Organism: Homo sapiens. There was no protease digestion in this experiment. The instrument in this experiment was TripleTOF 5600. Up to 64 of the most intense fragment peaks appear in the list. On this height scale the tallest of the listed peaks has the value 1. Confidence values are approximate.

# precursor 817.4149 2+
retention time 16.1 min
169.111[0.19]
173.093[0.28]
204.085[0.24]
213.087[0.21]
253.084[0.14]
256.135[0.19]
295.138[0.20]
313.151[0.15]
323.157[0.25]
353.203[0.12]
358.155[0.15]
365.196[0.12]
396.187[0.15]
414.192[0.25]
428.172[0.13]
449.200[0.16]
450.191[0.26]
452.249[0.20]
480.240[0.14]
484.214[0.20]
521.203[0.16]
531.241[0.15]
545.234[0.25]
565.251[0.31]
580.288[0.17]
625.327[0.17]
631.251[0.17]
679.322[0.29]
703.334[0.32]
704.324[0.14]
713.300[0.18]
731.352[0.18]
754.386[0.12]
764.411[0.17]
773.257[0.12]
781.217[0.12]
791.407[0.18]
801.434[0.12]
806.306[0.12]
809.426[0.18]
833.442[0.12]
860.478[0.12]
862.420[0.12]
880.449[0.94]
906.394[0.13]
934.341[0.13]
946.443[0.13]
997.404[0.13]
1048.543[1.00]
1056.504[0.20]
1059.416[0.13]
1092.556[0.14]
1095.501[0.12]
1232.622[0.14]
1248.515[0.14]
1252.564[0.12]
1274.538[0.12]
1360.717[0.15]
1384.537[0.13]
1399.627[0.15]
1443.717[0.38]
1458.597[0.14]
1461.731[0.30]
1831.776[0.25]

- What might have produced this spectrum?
  APSPVGAGTAAPAPSQTPG, 0.99

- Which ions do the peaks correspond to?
  173.093: y2; 754.386: y8; 256.135: b3; 452.249: b5; 809.426: b10; 880.449: b11; 1048.543: b13; 1232.622: b15; 1360.717: b16; 1461.731: b17; 791.407: b10-H2O; 862.420: b11-H2O; 1443.717: b17-H2O; 295.138: int(PSQ-H2O); 313.151: int(PSQ); 414.192: int(PSQT)

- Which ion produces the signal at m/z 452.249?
  m/z 452.249 corresponds to b5, i.e. the first 5 residues (APSPV), charge 1+.

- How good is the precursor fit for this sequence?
  Theory gives m/z 817.4127; the error is then +2.8 ppm.